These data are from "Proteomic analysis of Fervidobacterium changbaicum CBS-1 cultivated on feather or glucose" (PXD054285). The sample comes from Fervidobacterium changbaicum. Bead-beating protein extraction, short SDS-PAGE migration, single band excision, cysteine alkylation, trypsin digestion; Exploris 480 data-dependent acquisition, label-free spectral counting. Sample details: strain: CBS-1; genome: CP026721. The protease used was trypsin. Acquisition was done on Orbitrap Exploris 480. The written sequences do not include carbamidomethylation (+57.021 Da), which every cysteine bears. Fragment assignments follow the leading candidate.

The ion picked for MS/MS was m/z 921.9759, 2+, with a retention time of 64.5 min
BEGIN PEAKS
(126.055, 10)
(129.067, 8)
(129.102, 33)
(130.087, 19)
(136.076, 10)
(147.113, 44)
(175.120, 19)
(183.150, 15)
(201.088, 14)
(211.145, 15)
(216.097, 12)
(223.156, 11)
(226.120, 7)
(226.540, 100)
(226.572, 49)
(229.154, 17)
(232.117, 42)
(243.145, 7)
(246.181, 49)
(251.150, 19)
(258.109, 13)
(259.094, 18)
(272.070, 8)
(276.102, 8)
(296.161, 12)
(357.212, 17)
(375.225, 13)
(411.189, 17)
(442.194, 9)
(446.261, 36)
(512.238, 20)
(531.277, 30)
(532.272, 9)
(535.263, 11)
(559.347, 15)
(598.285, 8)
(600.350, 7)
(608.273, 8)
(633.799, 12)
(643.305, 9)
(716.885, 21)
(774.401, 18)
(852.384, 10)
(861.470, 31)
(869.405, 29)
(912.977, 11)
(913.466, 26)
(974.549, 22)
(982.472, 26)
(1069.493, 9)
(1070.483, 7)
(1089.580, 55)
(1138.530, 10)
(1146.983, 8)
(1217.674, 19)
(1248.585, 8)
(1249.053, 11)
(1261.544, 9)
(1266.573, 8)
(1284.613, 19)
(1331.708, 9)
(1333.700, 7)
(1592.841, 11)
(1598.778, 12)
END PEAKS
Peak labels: 129.102 is y1-H2O, 130.087 is y1-NH3, 147.113 is y1, 201.088 is int(AE), 216.097 is int(TN), 229.154 is y2-NH3, 243.145 is int(NK), 246.181 is y2, 296.161 is b3, 357.212 is y3-H2O, 375.225 is y3, 411.189 is b4, 446.261 is y4, 512.238 is b5, 535.263 is b10^2, 559.347 is y5, 608.273 is b6-H2O, 633.799 is b12-H2O^2, 716.885 is y13^2, 774.401 is y14^2, 852.384 is b8-NH3, 861.470 is y8, 869.405 is b8, 912.977 is prec-H2O^2, 913.466 is prec-NH3^2, 974.549 is y9, 1089.580 is y10, 1138.530 is b11-H2O, 1217.674 is y11, 1284.613 is b12, 1331.708 is y12
Best candidate: [-17.0265]-QIADTNKDLSSQIAEVK - confident, 99%
Monoisotopic mass: 1841.9371 Da | Matched intensity: 54% | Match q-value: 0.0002 | Source protein: SLH domain-containing protein (CBS1_07150, A0AAE5XC89) | Protein's organism: Fervidobacterium changbaicum